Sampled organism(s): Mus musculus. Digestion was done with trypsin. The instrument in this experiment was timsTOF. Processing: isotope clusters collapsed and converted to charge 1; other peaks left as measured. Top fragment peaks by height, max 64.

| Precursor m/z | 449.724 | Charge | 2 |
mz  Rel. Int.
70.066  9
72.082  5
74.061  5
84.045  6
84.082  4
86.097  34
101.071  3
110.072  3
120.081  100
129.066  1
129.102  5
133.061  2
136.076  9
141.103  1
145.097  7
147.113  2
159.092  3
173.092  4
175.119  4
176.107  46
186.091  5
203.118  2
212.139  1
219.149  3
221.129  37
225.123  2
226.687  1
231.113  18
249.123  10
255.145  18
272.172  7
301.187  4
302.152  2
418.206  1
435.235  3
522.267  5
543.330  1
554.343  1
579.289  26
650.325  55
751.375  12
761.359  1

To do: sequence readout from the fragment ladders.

Given a precursor m/z of 449.724 and a charge of 2+, the neutral mass equals 897.433 Da.

y series read C-terminus first; origin at water plus a proton (19.018):
y1 175.119: +156.101 = R
y2 272.172: +97.053 = P
y3 435.235: +163.063 = Y
y4 522.267: +87.032 = S
y5 579.289: +57.022 = G
y6 650.325: +71.036 = A
y7 751.375: +101.050 = T
Difference between MH+ and the last y ion: 147.07 = F

For the matched peptide, FTAGSYPR, the calculated mass is 897.434 Da.

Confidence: 99%
Peak assignments: 70.07 is immonium P | 74.06 is immonium T | 101.07 is internal-AG-CO | 120.08 is immonium F | 129.07 is internal-AG | 136.08 is immonium Y | 145.10 is internal-TA-CO | 173.09 is internal-TA | 175.12 is y1 | 221.13 is a2 | 231.11 is b2-H2O | 249.12 is b2 | 255.15 is y2-NH3 | 272.17 is y2 | 302.15 is b3-H2O | 418.21 is y3-NH3 | 435.24 is y3 | 522.27 is y4 | 579.29 is y5 | 650.33 is y6 | 751.38 is y7